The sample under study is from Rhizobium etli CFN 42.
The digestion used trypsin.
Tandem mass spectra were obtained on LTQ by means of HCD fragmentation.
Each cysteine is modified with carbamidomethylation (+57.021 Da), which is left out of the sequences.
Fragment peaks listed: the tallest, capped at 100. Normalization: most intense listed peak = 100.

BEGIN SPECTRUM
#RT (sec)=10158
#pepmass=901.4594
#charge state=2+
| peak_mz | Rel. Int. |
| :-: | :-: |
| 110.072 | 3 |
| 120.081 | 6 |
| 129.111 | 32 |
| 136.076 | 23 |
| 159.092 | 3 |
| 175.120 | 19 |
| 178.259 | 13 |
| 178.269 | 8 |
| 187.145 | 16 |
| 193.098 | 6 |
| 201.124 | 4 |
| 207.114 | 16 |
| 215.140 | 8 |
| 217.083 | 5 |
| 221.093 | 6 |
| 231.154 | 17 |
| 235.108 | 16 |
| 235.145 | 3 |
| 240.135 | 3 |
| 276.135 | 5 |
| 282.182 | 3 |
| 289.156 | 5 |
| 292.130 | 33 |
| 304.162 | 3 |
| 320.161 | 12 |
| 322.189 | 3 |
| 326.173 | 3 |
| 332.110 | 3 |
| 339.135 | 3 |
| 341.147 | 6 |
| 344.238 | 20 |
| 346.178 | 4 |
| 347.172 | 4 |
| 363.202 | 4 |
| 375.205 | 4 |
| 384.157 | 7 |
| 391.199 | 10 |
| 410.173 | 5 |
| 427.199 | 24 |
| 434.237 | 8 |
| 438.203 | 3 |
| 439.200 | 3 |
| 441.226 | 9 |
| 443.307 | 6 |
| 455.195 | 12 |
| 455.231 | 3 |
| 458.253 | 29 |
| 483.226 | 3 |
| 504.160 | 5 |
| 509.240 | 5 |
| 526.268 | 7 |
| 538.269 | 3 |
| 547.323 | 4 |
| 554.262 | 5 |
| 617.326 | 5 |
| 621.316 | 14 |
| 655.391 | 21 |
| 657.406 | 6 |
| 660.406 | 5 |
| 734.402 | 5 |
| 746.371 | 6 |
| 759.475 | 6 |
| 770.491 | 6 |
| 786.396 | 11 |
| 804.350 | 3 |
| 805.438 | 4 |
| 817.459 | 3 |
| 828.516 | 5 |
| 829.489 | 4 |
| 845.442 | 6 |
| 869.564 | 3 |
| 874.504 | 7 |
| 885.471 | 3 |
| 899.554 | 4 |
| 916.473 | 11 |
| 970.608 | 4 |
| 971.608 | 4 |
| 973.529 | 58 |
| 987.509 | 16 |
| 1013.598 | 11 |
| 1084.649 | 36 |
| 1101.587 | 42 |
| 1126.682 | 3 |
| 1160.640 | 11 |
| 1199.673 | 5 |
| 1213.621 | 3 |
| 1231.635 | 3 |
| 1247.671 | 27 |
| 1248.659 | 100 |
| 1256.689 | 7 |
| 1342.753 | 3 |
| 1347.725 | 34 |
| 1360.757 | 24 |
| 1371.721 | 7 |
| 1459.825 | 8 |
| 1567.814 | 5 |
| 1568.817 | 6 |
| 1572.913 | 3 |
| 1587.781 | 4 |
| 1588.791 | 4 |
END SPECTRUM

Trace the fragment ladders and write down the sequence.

The precursor at m/z 901.4594, charge 2+, has a neutral mass of 1800.904 Da.

y series, read from the C-terminus, starting from water plus a proton (19.018):
y1 175.120: +156.102 = R
y3 458.253: +283.133 = a gap that may be P + W (this step gives no order)
y4 621.316: +163.063 = Y
y5 734.402: +113.086 = L/I
y6 805.438: +71.036 = A
y8 973.529: +168.091 = a gap that may be A + P (this step gives no order)
y9 1101.587: +128.058 = Q
y10 1248.659: +147.072 = F
y11 1347.725: +99.066 = V
y13 1567.814: +220.089 = a gap that may be G + Y (this step gives no order)
End of the y ladder to MH+: 234.10 = a gap that may be A + Y, or F + S, or H + P (this step gives no order)

The b ladder begins at 1.007 (a proton) and is read from the N-terminus:
b2 235.108: +234.101 = a gap that may be A + Y, or F + S, or H + P (this step gives no order)
b3 292.130: +57.022 = G
b4 455.195: +163.065 = Y
b5 554.262: +99.067 = V

What the steps support is <234.101>GYVFQ<168.091>ALY<283.133>R; they leave the rest open. L stands for leucine or isoleucine, which have the same mass.

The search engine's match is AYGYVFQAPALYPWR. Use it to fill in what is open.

234.101 = AY (calculated 234.100)
168.091 = AP (calculated 168.090)
283.133 = PW (calculated 283.132)
The whole peptide comes to 1800.899 Da, against 1800.904 measured.

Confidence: 99%
Peak labels:
120.081	F immonium
136.076	Y immonium
159.092	W immonium
175.120	y(1)
193.098	int(YG-28)
207.114	a(2)
221.093	int(YG)
235.108	b(2)
240.135	int(APA)
276.135	int(FQ)
282.182	int(PAL)
292.130	b(3)
320.161	int(GYV)
347.172	int(FQA)
375.205	int(VFQ)
384.157	int(YGY)
427.199	a(4)
441.226	y(3)-17
455.195	b(4)
458.253	y(3)
483.226	int(YGYV)
526.268	a(5)
538.269	int(YVFQ)
554.262	b(5)
621.316	y(4)
734.402	y(5)
805.438	y(6)
885.471	y(7)-17
973.529	y(8)
1101.587	y(9)
1231.635	y(10)-17
1248.659	y(10)
1347.725	y(11)
1567.814	y(13)
1568.817	y(13) M+1